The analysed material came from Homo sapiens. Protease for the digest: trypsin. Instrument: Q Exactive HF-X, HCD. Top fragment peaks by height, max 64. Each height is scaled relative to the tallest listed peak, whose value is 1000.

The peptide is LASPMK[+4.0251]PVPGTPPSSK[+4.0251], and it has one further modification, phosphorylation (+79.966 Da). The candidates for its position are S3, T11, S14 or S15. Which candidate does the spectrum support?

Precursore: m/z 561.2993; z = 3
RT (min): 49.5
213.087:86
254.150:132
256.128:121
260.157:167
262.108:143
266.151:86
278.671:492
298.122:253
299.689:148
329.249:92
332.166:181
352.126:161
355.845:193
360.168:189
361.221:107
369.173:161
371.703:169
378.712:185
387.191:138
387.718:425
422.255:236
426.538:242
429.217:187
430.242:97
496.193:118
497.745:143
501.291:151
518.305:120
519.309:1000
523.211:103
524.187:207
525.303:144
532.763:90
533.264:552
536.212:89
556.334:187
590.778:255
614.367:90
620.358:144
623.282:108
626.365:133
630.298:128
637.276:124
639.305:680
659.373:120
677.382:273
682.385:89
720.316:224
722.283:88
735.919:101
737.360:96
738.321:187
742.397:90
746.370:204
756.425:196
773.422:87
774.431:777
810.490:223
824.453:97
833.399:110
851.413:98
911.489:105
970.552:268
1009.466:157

Assigned site S3: LAS[+79.9663]PMK[+4.0251]PVPGTPPSSK[+4.0251]. The signal assigned to y8++ at 387.718, y7 at 677.382 and y8 at 774.431 is compatible with S3 and not with T11. y8++ at 387.718, y5 at 519.309 and y8 at 774.431 can be explained by S3 but not by S14. The signal assigned to y8++ at 387.718, y5 at 519.309 and y8 at 774.431 is compatible with S3 and not with S15.

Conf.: 0.99
Assigned peaks: 519.309 y5, 774.431 y8, 387.718 y8++, 677.382 y7, 970.552 y10, 422.255 y4, 810.490 b8-H3PO4, 756.425 y8-H2O, 378.712 y8-H2O++, 260.157 y5++, 352.126 b3, 501.291 y5-H2O, 620.358 y6, 254.150 b3-H3PO4, 256.128 int PGT, 659.373 y7-H2O, 361.221 int PMK[+4.0251], 735.919 y15-H3PO4++, 329.249 int K[+4.0251]PV, 614.367 b6-H3PO4